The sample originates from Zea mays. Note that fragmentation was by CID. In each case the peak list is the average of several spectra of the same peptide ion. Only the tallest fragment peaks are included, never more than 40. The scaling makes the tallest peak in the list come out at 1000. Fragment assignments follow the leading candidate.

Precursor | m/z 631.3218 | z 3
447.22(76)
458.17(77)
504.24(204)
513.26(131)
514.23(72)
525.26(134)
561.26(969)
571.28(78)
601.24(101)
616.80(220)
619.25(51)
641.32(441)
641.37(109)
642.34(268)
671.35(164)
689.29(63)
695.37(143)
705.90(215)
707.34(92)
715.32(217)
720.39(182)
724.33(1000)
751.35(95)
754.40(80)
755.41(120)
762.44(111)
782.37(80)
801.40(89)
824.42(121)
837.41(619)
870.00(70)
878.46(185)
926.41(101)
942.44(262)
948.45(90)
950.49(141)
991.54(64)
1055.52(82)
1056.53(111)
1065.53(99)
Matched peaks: y4 at 447.22, y5 at 504.24, y6 at 561.26, y7 at 724.33, y8 at 837.41, y9 at 950.49, y10 at 1065.53, b5 at 513.26, b9 at 942.44, b10 at 1055.52, b7-H2O at 695.37
Call: NIGDISINDILYGGSNAR (90%)
PTMs: none
Share of listed intensity explained: 49%
Bonds covered: 8 of 17
Order not fixed by the main ion series: N1-I5, S6-N8, S15-R18